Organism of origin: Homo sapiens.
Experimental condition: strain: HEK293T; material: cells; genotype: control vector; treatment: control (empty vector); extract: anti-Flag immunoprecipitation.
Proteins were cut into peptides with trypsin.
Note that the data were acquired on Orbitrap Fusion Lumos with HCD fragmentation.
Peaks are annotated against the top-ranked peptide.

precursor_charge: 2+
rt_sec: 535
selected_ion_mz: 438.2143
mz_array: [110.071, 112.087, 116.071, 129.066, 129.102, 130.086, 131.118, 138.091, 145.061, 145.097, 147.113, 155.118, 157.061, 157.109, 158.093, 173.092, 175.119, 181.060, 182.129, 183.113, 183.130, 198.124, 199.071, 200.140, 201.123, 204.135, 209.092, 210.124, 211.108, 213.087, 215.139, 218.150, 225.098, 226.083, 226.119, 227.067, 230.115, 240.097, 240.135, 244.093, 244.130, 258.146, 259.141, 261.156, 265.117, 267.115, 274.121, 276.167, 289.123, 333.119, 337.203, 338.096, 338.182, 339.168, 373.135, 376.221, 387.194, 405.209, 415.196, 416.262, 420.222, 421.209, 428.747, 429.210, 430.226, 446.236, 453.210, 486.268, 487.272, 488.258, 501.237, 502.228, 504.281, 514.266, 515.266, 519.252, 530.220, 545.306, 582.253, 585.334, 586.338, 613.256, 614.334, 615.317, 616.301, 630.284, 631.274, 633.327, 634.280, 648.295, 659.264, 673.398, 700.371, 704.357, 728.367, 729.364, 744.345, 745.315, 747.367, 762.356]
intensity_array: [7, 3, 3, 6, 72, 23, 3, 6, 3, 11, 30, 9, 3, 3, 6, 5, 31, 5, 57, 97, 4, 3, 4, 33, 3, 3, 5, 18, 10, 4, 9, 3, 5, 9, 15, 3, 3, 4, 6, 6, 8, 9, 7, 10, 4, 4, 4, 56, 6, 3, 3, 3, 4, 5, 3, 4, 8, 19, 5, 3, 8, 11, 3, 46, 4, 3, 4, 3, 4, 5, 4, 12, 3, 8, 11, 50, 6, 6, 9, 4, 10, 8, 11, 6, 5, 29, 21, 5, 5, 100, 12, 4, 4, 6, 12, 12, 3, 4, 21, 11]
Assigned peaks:
y1 +R	175.119
y2 +T	276.167
y3 +E	405.209
y4 +N	519.252
y5 +E	648.295
y6 +V	747.367
y1-H2O	157.109
y1-NH3	158.093
y2-NH3	259.141
y4-H2O	501.237
y4-NH3	502.228
y5-H2O	630.284
y5-NH3	631.274
b2-H2O	210.124
b2-NH3	211.108
b3-H2O	339.168
b4-H2O	453.210
b5-H2O	582.253
a2	200.140
parent-H2O²⁺	429.210
EN-H2O internal	226.083
EN internal	244.093
ENE internal	373.135
imm(R-NH3)	112.087
Plausible peptides:
1) QVENETR: secure, 99%
PTMs: none
Molecular formula: C34H58N12O15
Mass error: -0.5 ppm
Observed mass: 874.414 Da
Residues whose order the peaks leave open: none